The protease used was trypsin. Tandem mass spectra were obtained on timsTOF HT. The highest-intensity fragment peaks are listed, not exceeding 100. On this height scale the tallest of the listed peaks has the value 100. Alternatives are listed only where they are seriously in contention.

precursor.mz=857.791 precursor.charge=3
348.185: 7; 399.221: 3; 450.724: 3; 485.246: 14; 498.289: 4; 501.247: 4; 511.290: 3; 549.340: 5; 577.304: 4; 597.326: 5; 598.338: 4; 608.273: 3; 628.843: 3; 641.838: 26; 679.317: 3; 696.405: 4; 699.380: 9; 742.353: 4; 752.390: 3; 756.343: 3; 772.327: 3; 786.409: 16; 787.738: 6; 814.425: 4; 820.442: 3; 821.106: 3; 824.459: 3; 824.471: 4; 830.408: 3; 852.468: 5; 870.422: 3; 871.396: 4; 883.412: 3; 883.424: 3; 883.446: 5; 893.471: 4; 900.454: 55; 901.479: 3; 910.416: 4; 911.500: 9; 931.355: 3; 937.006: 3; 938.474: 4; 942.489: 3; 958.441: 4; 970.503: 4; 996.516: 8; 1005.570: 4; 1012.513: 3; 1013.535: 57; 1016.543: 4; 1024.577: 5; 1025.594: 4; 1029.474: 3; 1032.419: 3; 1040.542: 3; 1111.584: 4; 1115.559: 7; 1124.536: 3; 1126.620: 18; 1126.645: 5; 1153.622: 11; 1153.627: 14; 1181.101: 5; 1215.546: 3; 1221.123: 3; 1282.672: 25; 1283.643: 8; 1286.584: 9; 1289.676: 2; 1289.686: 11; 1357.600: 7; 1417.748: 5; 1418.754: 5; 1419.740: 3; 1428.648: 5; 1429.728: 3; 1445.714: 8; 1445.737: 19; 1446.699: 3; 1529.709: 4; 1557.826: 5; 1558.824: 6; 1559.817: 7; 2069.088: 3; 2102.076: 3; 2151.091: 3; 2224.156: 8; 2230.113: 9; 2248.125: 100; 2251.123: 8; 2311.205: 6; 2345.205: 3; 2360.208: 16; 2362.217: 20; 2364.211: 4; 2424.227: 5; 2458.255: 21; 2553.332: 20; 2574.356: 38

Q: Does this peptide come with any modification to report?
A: The answer is no.

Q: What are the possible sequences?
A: IPLPQFQSLEEYIINSTIHSNK (99%)

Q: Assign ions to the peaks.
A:
2248.13 y19
1013.54 y9
900.45 y8
1282.67 b11
2458.26 y21
1445.74 b12
1126.62 y10
786.41 y7
1153.63 b10
485.25 y4
1289.69 y11
699.38 y6
911.50 b8
2230.11 y19-H2O
996.52 y9-NH3
2224.16 b19
348.19 y3
1115.56 y19-H2O++
1559.82 b13 13C
787.74 y20+++
1558.82 b13
2311.21 b20
1181.10 y20++
1418.75 y12
1024.58 b9
549.34 b5
501.25 internal-PQFQ
938.47 y16++
696.41 b6
893.47 b8-H2O
824.47 b7
598.34 y5
883.42 y8-NH3
450.72 y8++
1221.12 y21-NH3++
2069.09 b18-H2O
2151.09 y18